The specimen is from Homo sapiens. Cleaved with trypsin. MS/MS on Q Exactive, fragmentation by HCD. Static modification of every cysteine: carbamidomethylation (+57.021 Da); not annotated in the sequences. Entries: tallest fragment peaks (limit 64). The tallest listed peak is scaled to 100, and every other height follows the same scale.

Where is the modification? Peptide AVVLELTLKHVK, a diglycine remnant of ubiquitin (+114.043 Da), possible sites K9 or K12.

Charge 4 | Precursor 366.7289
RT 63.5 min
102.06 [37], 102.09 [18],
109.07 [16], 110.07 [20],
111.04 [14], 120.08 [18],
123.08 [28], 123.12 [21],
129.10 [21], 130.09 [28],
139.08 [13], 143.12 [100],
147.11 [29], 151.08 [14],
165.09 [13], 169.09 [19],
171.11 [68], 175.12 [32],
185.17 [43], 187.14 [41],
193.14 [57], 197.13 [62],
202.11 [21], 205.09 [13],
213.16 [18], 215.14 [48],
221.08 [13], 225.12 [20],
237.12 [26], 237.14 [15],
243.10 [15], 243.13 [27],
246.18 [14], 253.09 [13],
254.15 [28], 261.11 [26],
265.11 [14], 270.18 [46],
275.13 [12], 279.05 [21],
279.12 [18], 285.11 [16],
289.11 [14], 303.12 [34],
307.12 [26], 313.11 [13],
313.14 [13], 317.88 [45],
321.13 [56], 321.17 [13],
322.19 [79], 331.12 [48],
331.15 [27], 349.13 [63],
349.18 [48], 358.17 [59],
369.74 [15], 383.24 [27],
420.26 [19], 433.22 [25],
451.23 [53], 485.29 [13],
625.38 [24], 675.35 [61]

K9 accounts for y1 at 147.11 and y3 at 383.24, which K12 cannot do. The site is K9, that is, AVVLELTLK[+114.0429]HVK.

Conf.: 0.99
Fragment annotation:
102.06,imm(E)
110.07,imm(H)
129.10,y1-H2O
130.09,y1-NH3
143.12,a2
147.11,y1
171.11,b2
270.18,b3
369.74,y5^2
383.24,y3
420.26,y6^2